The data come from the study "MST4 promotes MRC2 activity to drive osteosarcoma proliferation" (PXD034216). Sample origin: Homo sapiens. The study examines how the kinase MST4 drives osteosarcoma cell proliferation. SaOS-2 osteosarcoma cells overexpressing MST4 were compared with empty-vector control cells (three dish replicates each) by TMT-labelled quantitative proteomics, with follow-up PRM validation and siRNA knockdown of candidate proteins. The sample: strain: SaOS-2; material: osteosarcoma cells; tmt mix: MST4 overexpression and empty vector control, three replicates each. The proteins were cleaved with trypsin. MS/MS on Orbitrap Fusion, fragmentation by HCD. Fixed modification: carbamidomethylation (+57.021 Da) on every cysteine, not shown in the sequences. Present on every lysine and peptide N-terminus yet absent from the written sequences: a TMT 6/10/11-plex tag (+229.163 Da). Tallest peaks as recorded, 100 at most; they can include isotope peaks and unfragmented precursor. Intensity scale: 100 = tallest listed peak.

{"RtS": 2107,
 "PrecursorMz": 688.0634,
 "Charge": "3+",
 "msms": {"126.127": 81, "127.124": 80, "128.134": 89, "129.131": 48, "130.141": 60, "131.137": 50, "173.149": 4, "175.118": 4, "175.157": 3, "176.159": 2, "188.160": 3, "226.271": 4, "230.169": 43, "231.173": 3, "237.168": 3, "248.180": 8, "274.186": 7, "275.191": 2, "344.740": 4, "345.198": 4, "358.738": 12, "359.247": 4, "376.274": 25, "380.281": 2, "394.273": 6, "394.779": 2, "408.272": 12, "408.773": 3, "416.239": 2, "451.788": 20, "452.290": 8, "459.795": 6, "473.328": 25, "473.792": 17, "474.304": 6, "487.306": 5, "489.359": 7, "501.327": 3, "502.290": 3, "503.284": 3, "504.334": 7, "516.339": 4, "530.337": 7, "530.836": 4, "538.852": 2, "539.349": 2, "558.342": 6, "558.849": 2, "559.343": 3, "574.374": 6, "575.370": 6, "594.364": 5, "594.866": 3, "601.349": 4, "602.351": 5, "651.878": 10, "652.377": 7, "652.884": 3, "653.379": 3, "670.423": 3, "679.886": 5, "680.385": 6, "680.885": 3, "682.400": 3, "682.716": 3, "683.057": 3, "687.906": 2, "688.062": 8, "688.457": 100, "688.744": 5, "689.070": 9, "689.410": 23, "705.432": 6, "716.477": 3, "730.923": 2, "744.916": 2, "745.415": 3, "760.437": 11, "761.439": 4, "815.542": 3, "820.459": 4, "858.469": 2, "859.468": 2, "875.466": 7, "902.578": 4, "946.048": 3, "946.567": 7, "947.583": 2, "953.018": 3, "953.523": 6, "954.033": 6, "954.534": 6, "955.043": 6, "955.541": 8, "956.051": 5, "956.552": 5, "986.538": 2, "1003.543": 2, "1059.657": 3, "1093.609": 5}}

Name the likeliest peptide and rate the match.
KEVMLQN[Deamidated]GETPK [confident]

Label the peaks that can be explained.
376.274,y1
473.328,y2
237.168,y2 2+
574.374,y3
760.437,y5
875.466,y6
1003.543,y7
716.477,b2
358.738,b2 2+
815.542,b3
408.272,b3 2+
946.567,b4
473.792,b4 2+
1059.657,b5
530.337,b5 2+
594.364,b6 2+
651.878,b7 2+
680.385,b8 2+
744.916,b9 2+
359.247,y1-NH3
682.400,p-NH3 3+
688.062,p 3+
230.169,whole tag
126.127,reporter ion
127.124,reporter ion
128.134,reporter ion
129.131,reporter ion
130.141,reporter ion
131.137,reporter ion
231.173,whole tag 13C
408.773,b3 2+ 13C
530.836,b5 2+ 13C
594.866,b6 2+ 13C
652.377,b7 2+ 13C
652.884,b7 2+ 13C2
680.885,b8 2+ 13C
745.415,b9 2+ 13C
761.439,y5 13C

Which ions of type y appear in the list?
y1, y2, y3, y5, y6 and y7.